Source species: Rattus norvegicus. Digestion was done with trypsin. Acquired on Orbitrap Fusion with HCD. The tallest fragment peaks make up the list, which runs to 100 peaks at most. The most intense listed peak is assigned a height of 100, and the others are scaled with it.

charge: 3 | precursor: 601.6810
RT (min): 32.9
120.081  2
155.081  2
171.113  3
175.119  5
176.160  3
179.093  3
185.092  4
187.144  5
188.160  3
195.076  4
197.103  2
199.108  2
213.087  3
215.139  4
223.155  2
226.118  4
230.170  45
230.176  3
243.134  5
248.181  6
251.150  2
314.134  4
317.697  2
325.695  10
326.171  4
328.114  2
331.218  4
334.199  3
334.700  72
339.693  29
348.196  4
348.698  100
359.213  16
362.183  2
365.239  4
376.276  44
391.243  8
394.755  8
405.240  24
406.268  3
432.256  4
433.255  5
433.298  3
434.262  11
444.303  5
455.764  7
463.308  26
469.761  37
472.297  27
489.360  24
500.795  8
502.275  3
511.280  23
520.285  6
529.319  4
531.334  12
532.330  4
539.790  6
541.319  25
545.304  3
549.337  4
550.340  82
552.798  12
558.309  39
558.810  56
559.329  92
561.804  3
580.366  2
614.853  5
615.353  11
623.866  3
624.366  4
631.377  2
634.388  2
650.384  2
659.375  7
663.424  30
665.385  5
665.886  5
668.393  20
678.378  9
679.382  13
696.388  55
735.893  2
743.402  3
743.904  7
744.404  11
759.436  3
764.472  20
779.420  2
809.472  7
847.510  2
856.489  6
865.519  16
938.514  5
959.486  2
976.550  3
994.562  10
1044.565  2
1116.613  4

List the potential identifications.
(+229.16)-ELSHLETTISSK(+229.16)
Estimated confidence: very strong, 99%

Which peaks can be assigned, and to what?
internal TI-CO 187.144 | internal TI 215.139 | y2-H2O²⁺ 223.155 | intact tag 230.170 | internal LE 243.134 | internal HL 251.150 | a1 331.218 | b4-H2O²⁺ 339.693 | b4²⁺ 348.698 | b1 359.213 | y1 376.276 | b5²⁺ 405.240 | a2 444.303 | y2 463.308 | b6²⁺ 469.761 | b2 472.297 | b7-H2O²⁺ 511.280 | b7²⁺ 520.285 | a3 531.334 | y3-H2O 532.330 | b3-H2O 541.319 | y3 550.340 | b3 559.329 | b8-H2O²⁺ 561.804 | y4 663.424 | a4 668.393 | b4-H2O 678.378 | b4 696.388 | y5 764.472 | b5 809.472 | y6-H2O 847.510 | y6 865.519 | b6 938.514 | y7-H2O 976.550 | y7 994.562